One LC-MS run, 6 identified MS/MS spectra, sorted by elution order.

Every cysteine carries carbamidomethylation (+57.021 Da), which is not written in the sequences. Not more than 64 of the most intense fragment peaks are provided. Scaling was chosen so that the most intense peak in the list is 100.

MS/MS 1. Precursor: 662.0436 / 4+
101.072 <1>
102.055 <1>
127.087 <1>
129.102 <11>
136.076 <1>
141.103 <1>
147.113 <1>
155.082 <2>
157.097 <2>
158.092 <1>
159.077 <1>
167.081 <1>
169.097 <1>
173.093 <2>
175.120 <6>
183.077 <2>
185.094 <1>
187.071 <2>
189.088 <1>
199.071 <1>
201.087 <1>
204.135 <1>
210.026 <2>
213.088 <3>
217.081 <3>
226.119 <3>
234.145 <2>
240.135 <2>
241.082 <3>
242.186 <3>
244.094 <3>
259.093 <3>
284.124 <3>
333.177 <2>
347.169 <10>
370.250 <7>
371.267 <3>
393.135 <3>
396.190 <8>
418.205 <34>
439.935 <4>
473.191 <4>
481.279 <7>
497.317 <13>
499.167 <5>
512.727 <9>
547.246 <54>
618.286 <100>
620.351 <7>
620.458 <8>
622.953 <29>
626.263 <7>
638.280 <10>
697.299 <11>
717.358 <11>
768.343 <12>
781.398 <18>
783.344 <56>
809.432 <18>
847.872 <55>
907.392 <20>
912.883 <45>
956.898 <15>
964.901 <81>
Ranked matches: {"LKQQPGEGEDEDKDEDDVAEAGDR": "90%"}
Error: +3.0 ppm | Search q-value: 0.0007 | Measured neutral mass: 2644.145 Da
Explained peaks: y6 618.286 | b17²⁺ 964.901 | y5 547.246 | y4 418.205 | b16²⁺ 907.392 | y7 717.358 | y3 347.169 | b4-NH3 481.279 | b3 370.250 | y1 175.120 | b2 242.186 | int. PGE 284.124 | int. QP 226.119 | int. GEG 244.094 | int. PG 155.082 | int. GE 187.071 | int. AE-CO 173.093 | int. AE-H2O 183.077 | int. AE 201.087 | imm E 102.055 | y1-NH3 158.092 | imm Q 101.072 | int. PG-CO 127.087 | int. GE-CO 159.077

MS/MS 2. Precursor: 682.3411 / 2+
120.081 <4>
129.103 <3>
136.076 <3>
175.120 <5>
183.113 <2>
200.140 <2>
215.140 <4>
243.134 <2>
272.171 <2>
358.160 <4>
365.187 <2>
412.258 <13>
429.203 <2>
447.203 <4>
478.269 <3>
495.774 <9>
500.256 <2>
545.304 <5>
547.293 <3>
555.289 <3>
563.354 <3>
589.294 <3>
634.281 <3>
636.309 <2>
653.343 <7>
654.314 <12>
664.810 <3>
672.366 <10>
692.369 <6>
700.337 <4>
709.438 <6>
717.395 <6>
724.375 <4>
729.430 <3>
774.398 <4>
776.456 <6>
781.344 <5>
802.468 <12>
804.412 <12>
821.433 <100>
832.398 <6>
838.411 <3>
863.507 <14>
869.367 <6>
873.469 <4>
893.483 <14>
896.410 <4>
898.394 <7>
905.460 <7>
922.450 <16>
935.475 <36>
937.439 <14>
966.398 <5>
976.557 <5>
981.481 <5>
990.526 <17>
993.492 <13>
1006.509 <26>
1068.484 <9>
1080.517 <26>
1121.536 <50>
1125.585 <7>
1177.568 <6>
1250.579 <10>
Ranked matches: {"IEDANPAFMISR": "99%"}
Error: +5.5 ppm | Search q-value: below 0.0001 | Measured neutral mass: 1362.668 Da
Explained peaks: y7 821.433 | y10 1121.536 | y8 935.475 | y9 1006.509 | y7-NH3 804.412 | y11 1250.579 | y5 653.343 | y1 175.120 | a2 215.140 | b3 358.160 | y6 724.375 | int. PAFM 447.203 | imm F 120.081 | y5-NH3 636.309 | b2 243.134 | b4 429.203
Likely co-fragmented peptide: SVPSASDLELMSK/2 at m/z 682.34, with y3 365.187 | y4 478.269 | y8 922.450 | y9 993.492 | y10 1080.517 | y11 1177.568

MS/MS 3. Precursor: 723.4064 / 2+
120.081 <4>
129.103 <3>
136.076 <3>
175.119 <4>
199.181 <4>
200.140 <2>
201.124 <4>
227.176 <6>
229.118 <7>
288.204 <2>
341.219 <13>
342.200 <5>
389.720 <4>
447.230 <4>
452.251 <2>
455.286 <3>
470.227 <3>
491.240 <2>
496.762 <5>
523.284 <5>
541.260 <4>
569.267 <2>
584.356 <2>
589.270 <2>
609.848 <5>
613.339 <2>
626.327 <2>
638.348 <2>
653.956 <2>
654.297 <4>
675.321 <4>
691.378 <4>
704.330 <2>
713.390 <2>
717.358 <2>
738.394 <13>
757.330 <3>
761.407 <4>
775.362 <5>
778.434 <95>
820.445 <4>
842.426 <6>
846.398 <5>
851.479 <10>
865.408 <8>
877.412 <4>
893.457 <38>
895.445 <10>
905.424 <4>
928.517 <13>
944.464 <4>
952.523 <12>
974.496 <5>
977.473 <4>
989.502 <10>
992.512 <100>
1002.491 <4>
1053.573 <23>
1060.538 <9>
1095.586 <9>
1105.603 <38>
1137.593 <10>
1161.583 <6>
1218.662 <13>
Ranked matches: {"LLNLPDSAVAYAAK": "90%"}
Error: +3.9 ppm | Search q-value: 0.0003 | Measured neutral mass: 1444.798 Da
Explained peaks: y10 992.512 | y11 1105.603 | b3 341.219 | y9 895.445 | b2 227.176 | y10²⁺ 496.762 | y10-H2O 974.496 | y5 523.284 | a2 199.181 | y2-NH3 201.124 | int. PDSAVA 541.260 | imm Y 136.076 | y1-H2O 129.103 | int. PDSAV 470.227 | y2-H2O 200.140 | y4 452.251

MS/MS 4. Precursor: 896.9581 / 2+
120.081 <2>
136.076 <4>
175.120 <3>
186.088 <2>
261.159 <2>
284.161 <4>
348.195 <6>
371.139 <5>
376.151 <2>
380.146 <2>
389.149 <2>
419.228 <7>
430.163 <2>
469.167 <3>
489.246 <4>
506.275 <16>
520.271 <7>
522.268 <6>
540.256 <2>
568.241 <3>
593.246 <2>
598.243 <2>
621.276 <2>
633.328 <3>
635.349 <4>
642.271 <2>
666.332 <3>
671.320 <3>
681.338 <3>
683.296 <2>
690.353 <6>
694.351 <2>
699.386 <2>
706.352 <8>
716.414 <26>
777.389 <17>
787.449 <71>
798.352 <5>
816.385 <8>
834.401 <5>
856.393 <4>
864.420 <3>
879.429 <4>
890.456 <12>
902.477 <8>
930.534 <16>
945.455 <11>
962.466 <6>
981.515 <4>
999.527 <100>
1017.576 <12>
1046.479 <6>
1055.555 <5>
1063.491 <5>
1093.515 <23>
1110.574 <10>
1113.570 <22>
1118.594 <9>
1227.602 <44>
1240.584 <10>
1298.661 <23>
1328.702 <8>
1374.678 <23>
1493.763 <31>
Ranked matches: {"ALYAFNNPDAPLPAYR": "99%"}
Error: +4.0 ppm | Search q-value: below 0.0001 | Measured neutral mass: 1791.902 Da
Explained peaks: y9 999.527 | y7 787.449 | y11 1227.602 | y6 716.414 | y12 1374.678 | y10 1113.570 | y4 506.275 | y8 902.477 | b4 419.228 | b3 348.195 | y9-H2O 981.515 | imm Y 136.076 | y4-NH3 489.246 | y1 175.120 | y6-NH3 699.386 | imm F 120.081

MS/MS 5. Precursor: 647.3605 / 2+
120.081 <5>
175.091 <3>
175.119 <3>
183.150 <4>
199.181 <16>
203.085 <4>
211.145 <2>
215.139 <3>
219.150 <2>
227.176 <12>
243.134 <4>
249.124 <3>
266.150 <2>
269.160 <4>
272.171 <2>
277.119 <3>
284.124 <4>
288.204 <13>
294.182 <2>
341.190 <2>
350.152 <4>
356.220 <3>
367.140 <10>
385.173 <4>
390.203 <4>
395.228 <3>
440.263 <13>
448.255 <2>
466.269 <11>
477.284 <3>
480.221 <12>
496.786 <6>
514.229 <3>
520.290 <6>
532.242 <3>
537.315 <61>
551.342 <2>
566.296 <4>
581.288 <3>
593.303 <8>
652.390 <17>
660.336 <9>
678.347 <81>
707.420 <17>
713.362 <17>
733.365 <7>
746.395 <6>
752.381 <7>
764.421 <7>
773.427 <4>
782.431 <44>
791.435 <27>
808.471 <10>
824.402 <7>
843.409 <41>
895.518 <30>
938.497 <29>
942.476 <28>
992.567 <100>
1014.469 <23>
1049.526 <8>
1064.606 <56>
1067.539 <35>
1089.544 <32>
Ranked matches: {"ILEFLPDATFK": "99%"}
Error: +3.7 ppm | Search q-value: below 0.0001 | Measured neutral mass: 1292.706 Da
Explained peaks: y6 678.347 | y9 1067.539 | y8 938.497 | y7 791.435 | a2 199.181 | b2 227.176 | y4 466.269 | y6-H2O 660.336 | y9-H2O 1049.526 | imm F 120.081 | int. PDAT 385.173 | int. PDA 284.124 | y7-H2O 773.427 | int. LEF 390.203 | int. PDATF 532.242 | y3 395.228 | b3 356.220 | y5 581.288 | y4-H2O 448.255 | y2 294.182

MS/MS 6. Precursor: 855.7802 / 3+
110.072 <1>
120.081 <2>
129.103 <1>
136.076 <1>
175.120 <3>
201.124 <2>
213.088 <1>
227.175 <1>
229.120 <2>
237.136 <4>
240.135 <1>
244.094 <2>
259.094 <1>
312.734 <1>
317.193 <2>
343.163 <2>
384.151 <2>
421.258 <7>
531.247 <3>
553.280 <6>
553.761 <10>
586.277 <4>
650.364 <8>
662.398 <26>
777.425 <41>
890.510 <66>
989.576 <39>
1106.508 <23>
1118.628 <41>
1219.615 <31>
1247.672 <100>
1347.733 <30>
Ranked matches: {"VHGKVEPDDELVEEVIDQLFVR": "99%"}
Error: +2.5 ppm | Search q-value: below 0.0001 | Measured neutral mass: 2564.319 Da
Explained peaks: y10 1247.672 | y7 890.510 | y6 777.425 | y9 1118.628 | y8 989.576 | b11 1219.615 | y5 662.398 | b10 1106.508 | b10²⁺ 553.761 | b6 650.364 | y3 421.258 | b2 237.136 | y1 175.120 | int. VE 229.120 | int. VE-CO 201.124 | imm F 120.081 | int. DQ 244.094 | int. PD 213.088 | int. EE 259.094 | imm H 110.072

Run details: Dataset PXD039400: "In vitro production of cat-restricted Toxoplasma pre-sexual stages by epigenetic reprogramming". The study covers Homo sapiens and Toxoplasma gondii RH. Sample details: strain: RH AP2XII-1 mAID / AP2XI-2 mAID; material: infected human foreskin fibroblast cells; genotype: AP2XII-1 and AP2XI-2 conditional double knockdown (auxin-inducible degron); treatment: indole-3-acetic acid (AP2 depletion); time: 48 h; medium: DMEM with 10% fetal bovine serum. The enzyme used for digestion was trypsin. Recorded on Q Exactive HF.